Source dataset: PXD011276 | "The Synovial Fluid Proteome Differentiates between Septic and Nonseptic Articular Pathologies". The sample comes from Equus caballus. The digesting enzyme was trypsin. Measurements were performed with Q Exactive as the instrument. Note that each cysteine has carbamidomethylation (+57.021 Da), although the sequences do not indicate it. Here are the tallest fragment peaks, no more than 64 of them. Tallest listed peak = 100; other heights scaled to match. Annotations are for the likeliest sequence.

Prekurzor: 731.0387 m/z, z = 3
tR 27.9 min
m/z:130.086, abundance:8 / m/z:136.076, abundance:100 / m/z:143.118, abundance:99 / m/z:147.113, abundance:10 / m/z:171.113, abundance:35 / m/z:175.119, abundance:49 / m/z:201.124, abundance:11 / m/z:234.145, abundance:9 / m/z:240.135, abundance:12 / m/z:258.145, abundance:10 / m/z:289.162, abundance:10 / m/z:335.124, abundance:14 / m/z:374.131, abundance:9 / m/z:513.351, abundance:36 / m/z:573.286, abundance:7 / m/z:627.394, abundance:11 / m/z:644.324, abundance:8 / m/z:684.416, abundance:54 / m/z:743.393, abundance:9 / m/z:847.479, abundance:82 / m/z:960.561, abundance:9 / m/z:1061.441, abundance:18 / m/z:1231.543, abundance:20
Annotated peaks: 175.119 = y1; 513.351 = y4; 627.394 = y5; 684.416 = y6; 847.479 = y7; 960.561 = y8; 171.113 = b2; 258.145 = b3; 644.324 = b6; 743.393 = b7; 1231.543 = b12; 240.135 = b3-H2O; 143.118 = a2; 374.131 = internal-DSGN; 136.076 = immonium Y
Candidate: AVSEKEVDSGNDIYGNPIKR
Certainty: very strong, 99%
Close rivals: none found
Modifications: none; Molecular formula: C93H151N27O34; Calculated mass: 2190.0917 Da; Precursor mass error: +1.2 ppm; Backbone bonds with an ion: 10 of 19; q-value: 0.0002; Precursor neutral mass: 2190.094 Da; Residues the ladder does not order: A1-V2, E4-E6, D8-D12, P17-K19